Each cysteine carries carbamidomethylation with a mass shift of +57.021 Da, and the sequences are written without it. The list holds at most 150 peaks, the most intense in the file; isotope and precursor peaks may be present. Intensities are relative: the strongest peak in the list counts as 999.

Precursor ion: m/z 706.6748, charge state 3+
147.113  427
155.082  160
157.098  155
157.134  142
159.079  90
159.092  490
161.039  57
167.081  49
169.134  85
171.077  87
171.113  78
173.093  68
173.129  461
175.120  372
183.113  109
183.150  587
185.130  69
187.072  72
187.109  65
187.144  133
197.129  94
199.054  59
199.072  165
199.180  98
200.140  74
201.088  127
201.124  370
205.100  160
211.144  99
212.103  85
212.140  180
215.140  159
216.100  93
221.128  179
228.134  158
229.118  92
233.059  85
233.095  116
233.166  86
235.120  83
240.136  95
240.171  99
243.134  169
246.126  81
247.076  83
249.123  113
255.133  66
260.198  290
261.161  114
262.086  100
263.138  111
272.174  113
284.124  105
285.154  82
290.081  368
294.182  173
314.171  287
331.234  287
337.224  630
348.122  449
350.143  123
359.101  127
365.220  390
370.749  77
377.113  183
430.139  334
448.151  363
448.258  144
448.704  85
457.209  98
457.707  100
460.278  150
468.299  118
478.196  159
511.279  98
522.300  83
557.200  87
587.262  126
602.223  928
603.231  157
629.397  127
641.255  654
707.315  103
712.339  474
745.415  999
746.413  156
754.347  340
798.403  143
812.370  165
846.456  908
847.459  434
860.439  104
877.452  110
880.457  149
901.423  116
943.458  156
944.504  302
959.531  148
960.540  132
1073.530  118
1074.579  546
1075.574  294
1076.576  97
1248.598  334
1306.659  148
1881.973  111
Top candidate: CESAPGPITMDLTGDLEALK, probability 99%
Modifications: only the fixed ones
Theoretical neutral mass: 2117.0021 Da
Error: +0.2 ppm
Explained intensity: 41%
Protein: Rho GDP-dissociation inhibitor 2 (ARHGDIB, P52566)
Residues: 76-95
Taxon: Homo sapiens
Order not fixed by the main ion series: C1-E2, P5-G6, P7-I8, T9-M10, G14-L16
Fragment assignments: 147.113 = y1+; 260.198 = y2+; 262.086 = a2+; 290.081 = b2+; 314.171 = int(LEA); 331.234 = y3+; 348.122 = int(TMD); 359.101 = b3-H2O+; 365.220 = int(PGPI); 377.113 = b3+; 430.139 = b4-H2O+; 448.151 = b4+; 460.278 = y4+; 602.223 = b6+; 603.231 = b6+ iso1; 745.415 = y7+; 746.413 = y7+ iso1; 812.370 = b8+; 846.456 = y8+; 847.459 = y8+ iso1; 959.531 = y9+; 960.540 = y9+ iso1; 1074.579 = y10+; 1075.574 = y10+ iso1; 1076.576 = y10+ iso2; 1306.659 = y12+

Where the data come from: Organism: Homo sapiens. Fragmentation: HCD.